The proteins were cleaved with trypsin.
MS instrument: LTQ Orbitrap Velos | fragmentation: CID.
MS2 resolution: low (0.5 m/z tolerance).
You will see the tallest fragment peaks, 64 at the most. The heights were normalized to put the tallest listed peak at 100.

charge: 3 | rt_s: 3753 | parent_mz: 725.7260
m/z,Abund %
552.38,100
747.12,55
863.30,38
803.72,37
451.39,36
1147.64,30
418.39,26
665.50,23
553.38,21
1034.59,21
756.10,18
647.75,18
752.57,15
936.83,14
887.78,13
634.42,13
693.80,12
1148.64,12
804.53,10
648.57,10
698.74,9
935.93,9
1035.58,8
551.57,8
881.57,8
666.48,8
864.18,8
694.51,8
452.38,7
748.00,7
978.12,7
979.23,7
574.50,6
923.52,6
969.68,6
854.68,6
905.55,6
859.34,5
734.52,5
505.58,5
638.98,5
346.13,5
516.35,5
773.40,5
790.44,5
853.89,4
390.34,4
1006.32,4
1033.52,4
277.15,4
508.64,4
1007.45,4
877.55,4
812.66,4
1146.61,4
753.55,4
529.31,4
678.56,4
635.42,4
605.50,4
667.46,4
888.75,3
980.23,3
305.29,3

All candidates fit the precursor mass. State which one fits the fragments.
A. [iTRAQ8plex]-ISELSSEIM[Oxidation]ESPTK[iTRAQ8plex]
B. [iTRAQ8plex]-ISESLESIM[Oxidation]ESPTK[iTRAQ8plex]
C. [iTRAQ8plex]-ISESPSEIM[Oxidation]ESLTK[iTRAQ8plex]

Answer: C

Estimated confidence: 0.99
What each peak is: 552.38 y2 | 747.12 b11-18^2 | 863.30 b13^2 | 803.72 b12-18^2 | 451.39 y1 | 1147.64 b8 | 418.39 b1 | 665.50 y3 | 553.38 y2 M+1 | 1034.59 b7 | 756.10 b11^2 | 647.75 b9^2 | 752.57 y4 | 634.42 b3 | 1148.64 b8 M+1 | 1035.58 b7 M+1 | 881.57 y5 | 666.48 y3 M+1 | 452.38 y1 M+1 | 574.50 b8^2 | 905.55 b6 | 734.52 y4-18 | 390.34 a1 | 877.55 a6 | 753.55 y4 M+1 | 635.42 b3 M+1